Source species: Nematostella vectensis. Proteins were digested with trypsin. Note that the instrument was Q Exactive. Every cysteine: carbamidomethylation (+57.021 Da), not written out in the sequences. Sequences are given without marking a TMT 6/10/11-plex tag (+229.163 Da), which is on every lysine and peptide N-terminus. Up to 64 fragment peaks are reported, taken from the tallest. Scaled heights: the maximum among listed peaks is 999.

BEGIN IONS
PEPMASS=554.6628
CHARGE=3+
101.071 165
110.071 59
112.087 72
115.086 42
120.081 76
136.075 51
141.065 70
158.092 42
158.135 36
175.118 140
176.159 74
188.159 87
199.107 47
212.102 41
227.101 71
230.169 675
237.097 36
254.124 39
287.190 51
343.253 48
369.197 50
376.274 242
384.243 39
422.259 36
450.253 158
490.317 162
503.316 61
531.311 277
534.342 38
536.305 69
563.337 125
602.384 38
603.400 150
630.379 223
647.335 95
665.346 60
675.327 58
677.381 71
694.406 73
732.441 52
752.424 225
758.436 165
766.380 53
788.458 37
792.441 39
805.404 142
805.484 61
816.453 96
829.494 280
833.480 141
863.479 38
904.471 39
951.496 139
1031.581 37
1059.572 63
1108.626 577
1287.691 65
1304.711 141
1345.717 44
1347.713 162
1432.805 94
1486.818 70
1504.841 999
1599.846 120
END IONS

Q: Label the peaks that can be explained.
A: 376.274 = y1, 490.317 = y2, 603.400 = y3, 732.441 = y4, 829.494 = y5, 287.190 = b1, 450.253 = b2, 563.337 = b3, 677.381 = b4, 833.480 = b5, 1059.572 = b7, 816.453 = b5-NH3, 422.259 = a2, 805.484 = a5, 1031.581 = a7, 112.087 = R-NH3 immonium, 136.075 = Y immonium, 230.169 = whole tag

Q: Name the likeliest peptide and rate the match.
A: GYLNRPELNK
Conf.: 99%
Alternative assignments: none

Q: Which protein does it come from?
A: Uncharacterized protein (NEMVEDRAFT_v1g221241, A7T272), residues 372 to 381.

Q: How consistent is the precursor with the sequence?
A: The error is 0.0 ppm, given a calculated m/z of 554.6628.